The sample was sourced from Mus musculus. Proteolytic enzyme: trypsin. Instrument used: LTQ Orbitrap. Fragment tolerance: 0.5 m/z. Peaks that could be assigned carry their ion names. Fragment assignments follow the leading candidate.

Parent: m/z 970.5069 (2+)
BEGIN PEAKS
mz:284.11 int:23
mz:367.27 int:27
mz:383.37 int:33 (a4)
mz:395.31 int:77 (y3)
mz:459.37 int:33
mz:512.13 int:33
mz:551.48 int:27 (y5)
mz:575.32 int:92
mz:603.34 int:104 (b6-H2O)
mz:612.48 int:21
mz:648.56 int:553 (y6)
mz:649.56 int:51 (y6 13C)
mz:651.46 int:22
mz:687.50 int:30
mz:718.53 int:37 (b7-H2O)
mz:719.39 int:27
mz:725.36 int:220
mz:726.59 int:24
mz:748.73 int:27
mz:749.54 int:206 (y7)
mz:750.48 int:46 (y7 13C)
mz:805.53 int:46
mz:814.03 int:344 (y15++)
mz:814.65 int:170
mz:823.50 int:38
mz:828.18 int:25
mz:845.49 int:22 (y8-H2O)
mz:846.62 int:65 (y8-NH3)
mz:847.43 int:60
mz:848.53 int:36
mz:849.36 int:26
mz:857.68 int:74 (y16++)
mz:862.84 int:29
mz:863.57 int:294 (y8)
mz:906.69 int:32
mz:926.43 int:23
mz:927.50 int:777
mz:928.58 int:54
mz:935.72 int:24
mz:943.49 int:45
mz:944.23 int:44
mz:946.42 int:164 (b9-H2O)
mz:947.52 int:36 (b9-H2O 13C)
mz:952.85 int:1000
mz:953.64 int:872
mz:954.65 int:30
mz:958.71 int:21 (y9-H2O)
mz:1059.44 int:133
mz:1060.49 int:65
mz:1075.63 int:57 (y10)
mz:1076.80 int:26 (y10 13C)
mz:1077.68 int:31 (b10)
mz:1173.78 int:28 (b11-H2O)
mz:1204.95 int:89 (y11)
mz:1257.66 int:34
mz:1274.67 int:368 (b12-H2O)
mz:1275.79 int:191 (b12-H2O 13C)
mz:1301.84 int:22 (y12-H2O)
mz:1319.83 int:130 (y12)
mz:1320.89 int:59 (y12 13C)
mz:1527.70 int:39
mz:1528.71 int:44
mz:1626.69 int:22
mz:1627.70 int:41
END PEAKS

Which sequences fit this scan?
{"EPSPPIDEVINTPGVVDR(+6)": 0.99}

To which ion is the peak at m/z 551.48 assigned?
m/z 551.48 is identified as y5, representing the last 5 residues (GVVDR), charge 1+.